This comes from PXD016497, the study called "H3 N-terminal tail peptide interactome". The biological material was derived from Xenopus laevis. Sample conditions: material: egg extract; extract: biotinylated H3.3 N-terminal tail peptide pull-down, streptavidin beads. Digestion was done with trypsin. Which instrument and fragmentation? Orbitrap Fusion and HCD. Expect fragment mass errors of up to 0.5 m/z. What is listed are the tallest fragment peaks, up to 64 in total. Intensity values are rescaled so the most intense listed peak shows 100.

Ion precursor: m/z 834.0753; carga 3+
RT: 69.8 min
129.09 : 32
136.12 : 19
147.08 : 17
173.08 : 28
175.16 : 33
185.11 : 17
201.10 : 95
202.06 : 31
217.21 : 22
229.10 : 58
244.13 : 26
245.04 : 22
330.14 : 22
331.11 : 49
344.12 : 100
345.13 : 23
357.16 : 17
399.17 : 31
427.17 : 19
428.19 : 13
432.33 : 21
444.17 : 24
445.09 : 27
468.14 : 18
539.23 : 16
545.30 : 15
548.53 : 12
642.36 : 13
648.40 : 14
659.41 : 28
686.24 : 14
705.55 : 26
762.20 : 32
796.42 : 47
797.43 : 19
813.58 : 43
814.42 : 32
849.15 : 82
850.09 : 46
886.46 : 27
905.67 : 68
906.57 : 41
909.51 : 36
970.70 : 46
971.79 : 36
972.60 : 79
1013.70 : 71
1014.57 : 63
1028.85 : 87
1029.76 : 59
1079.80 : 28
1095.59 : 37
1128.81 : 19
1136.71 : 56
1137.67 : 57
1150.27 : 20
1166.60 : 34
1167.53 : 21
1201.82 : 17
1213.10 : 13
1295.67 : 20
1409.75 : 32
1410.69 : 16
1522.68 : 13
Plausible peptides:
  VEDMSELACLNEASVLHNLKER, 0.99
PTMs: none; Formula: C104H174N30O37S2; Monoisotopic mass: 2499.2098 Da; Error: -2.3 ppm; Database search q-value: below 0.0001; Order taken from the database: V1-E2, S5-E6, S14-V15, K20-E21
Fragment annotation:
* 175.16 = y1+
* 201.10 = a2+
* 229.10 = b2+
* 330.14 = y5++
* 344.12 = b3+
* 432.33 = y3+
* 545.30 = y4+
* 548.53 = y9++
* 642.36 = y5-NH3+
* 648.40 = y11++
* 659.41 = y5+
* 705.55 = y12++
* 762.20 = y13++
* 796.42 = y6+
* 797.43 = y6+ isotope
* 813.58 = y14++
* 849.15 = y15++
* 905.67 = y16++
* 909.51 = y7+
* 1013.70 = y18++
* 1095.59 = y9+
* 1136.71 = y20++
* 1166.60 = y10+
* 1167.53 = y10+ isotope
* 1295.67 = y11+
* 1409.75 = y12+
* 1410.69 = y12+ isotope
* 1522.68 = y13+